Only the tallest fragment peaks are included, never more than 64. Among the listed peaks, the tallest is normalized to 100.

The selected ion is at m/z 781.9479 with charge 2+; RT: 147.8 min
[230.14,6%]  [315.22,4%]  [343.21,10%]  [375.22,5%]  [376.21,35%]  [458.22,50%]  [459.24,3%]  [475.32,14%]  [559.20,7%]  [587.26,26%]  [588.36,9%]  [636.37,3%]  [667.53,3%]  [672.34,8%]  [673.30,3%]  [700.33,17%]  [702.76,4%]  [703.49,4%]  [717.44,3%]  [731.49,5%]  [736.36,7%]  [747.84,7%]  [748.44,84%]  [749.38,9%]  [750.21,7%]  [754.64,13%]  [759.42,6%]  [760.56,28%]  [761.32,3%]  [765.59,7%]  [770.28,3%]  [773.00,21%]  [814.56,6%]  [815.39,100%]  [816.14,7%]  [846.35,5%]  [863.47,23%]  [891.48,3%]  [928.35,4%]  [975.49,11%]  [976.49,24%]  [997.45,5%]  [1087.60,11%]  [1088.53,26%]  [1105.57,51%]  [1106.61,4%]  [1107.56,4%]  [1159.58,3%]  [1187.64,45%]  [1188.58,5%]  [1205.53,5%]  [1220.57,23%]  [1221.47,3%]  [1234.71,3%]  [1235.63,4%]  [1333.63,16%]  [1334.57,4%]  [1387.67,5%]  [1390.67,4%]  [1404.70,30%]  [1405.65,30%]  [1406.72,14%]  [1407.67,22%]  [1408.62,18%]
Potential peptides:
- [+229.1629]-LDELDC[+57.0215]LVK[+229.1629] 0.99
Calculated mass: 1561.8791 Da
Precursor mass error: +1.4 ppm
Bond coverage: 8 of 8
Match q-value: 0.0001
Protein: Pantothenate kinase 3 (PANK3, Q9H999)
Residues: 136-144
Annotation:
mz,ion
815.39,b5
748.44,y4
1105.57,y7
458.22,b2
1187.64,b8
376.21,y1
587.26,b3
1088.53,b7
976.49,y6
1220.57,y8
863.47,y5
773.00,prec-H2O++
700.33,b4
475.32,y2
975.49,b6
1087.60,y7-H2O
343.21,b1
749.38,y4 M+1
588.36,y3
672.34,a4
559.20,a3
1188.58,b8 M+1
731.49,y4-NH3
846.35,y5-NH3
1106.61,y7 M+1
315.22,a1
459.24,b2 M+1
1221.47,y8 M+1
1159.58,a8

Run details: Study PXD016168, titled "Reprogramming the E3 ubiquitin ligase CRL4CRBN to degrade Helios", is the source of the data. Organism: Homo sapiens. Recorded for this sample: run type: fraction series; strain: Jurkat; material: cells; health: T-cell acute lymphoblastic leukemia cell line; time: 4 hours; tmt channels: vehicle (DMSO) x3, ALV1 1 µM, ALV2 1 µM; fraction: 6. The proteins had been digested by trypsin. Tandem mass spectra were obtained on Orbitrap Fusion Lumos by means of CID fragmentation. Expect fragment mass errors of up to 0.5 m/z.